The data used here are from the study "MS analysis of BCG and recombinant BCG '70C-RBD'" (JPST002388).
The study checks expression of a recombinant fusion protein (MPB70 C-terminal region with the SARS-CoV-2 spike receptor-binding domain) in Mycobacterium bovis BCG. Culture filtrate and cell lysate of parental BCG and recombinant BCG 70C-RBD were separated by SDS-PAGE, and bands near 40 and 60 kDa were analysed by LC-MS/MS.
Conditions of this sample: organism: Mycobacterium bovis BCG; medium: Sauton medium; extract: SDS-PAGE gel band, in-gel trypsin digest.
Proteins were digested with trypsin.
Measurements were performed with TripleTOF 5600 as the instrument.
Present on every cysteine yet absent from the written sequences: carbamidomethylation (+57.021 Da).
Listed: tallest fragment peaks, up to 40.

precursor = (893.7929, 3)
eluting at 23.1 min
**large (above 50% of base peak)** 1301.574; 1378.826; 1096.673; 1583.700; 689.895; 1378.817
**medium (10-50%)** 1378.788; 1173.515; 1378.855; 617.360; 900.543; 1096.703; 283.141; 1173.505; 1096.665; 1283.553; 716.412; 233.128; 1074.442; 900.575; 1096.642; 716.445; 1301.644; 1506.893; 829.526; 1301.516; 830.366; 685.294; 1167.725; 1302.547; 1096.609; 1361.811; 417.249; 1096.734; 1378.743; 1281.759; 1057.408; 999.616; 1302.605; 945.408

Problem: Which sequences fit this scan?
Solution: M[Oxidation]LPETNQDEVQPNAPVALVTVEIR, probability 0.99

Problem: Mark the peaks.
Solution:
1301.574: b11
1096.673: y10
1583.700: b14
689.895: y13(2+)
1378.817: y13
617.360: y5
900.543: y8
283.141: internal PNA
1173.505: b10
1283.553: b11-H2O
233.128: a2
1074.442: b9
1506.893: y14
829.526: y7
830.366: b7
685.294: b6-NH3
1167.725: y11
417.249: y3
1281.759: y12
1057.408: b9-NH3
999.616: y9
945.408: b8

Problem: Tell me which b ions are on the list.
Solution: b7, b8, b9, b10, b11 and b14.

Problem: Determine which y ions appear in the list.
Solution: y3, y5, y7, y8, y9, y10, y11, y12, y13 and y14.

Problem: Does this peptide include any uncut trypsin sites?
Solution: None.